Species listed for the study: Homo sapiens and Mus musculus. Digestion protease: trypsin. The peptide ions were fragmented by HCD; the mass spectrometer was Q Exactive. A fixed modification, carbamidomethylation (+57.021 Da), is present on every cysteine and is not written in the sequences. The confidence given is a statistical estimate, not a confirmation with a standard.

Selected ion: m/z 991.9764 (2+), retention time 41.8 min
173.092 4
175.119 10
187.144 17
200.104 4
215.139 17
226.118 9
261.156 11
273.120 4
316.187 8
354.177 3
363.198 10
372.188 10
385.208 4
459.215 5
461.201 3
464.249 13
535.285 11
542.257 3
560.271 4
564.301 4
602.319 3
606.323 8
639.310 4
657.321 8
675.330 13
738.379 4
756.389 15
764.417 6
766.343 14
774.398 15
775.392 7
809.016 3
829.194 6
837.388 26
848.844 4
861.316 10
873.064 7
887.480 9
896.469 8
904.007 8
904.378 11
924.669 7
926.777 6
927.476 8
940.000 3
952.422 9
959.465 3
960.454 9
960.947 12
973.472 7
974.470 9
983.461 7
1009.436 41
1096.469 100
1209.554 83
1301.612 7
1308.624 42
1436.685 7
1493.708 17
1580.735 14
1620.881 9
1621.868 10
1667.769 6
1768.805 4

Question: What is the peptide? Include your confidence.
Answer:
* TLTSSGQVISGDACAATSTR	firm

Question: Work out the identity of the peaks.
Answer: y1 = 175.119 | y3 = 363.198 | y4 = 464.249 | y5 = 535.285 | y6 = 606.323 | y7 = 766.343 | y8 = 837.388 | y9 = 952.422 | y10 = 1009.436 | y11 = 1096.469 | y12 = 1209.554 | y13 = 1308.624 | y14 = 1436.685 | y15 = 1493.708 | y16 = 1580.735 | y17 = 1667.769 | y18 = 1768.805 | b2 = 215.139 | b3 = 316.187 | b7 = 675.330 | b8 = 774.398 | b9 = 887.480 | b4-H2O = 385.208 | b7-H2O = 657.321 | b8-H2O = 756.389 | a2 = 187.144 | p-NH3(2+) = 983.461 | internal-AT = 173.092 | internal-SGQ = 273.120 | internal-SGQV = 372.188

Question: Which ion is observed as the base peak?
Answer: m/z 1096.469 = y11; the last 11 residues (SGDACAATSTR), charge 1+.

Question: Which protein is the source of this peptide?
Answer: Kinesin-like protein KIF21B (KIF21B, O75037, Homo sapiens), residues 1385 to 1404.

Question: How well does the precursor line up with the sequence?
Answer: Referenced to the computed m/z of 991.9760, the error is +0.4 ppm.

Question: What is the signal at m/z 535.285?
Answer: m/z: 535.285 | Ion: y5 | Description: the last 5 residues (ATSTR), charge 1+